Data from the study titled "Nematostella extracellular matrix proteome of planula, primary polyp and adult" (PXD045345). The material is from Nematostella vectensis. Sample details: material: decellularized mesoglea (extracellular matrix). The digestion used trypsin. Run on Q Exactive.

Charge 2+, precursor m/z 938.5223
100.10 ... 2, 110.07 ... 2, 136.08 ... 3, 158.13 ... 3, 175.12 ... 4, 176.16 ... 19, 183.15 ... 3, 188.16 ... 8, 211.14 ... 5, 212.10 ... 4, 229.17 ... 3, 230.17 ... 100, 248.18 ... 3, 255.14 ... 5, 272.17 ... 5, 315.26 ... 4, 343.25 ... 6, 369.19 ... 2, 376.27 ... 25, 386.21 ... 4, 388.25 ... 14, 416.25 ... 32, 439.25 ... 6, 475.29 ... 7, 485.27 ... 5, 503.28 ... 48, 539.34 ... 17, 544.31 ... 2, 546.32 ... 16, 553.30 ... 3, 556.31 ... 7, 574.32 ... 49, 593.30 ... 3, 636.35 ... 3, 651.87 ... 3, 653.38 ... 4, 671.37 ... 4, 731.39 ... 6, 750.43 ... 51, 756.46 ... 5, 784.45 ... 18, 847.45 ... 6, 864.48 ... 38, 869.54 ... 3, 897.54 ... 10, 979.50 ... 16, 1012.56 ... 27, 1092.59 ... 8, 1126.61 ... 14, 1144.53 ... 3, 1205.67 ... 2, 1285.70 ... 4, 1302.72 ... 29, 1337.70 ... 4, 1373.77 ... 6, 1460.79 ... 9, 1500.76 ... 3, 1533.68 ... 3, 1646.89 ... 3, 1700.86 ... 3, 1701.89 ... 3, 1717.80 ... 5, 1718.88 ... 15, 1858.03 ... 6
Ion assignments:
  376.27 y1 +K(tmt)
  539.34 y2 +Y
  653.38 y3 +N
  750.43 y4 +P
  864.48 y5 +N
  979.50 y6 +D
  1092.59 y7 +I
  1205.67 y8 +L
  1302.72 y9 +P
  651.87 y9^2+
  1460.79 y11 +SA
  416.25 b1 +(tmt)-W
  503.28 b2 +S
  574.32 b3 +A
  671.37 b4 +P
  784.45 b5 +L
  897.54 b6 +I
  1012.56 b7 +D
  1126.61 b8 +N
  1337.70 b10 +PN
  1500.76 b11 +Y
  636.35 y3-NH3
  847.45 y5-NH3
  1285.70 y9-NH3
  485.27 b2-H2O
  556.31 b3-H2O
  388.25 a1
  475.29 a2
  546.32 a3
  756.46 a5
  869.54 a6
  183.15 int. PL-CO
  211.14 int. PL
  212.10 int. NP
  439.25 int. PLID
  553.30 int. PLIDN
  136.08 immonium Y
  230.17 intact tag
Assignment: (tmt)-WSAPLIDNPNYK(tmt)
Reliability: very high
Runners-up: nothing close
PTMs: a TMT 6/10/11-plex tag on the N-terminus and a TMT 6/10/11-plex tag on K12
Formula: C82[13C]8H136N18[15N]2O23
Mass error: +0.2 ppm
Matched intensity: 82%
Cleavages seen: 11 of 11
Protein's organism: Nematostella vectensis
Order not fixed by the main ion series: none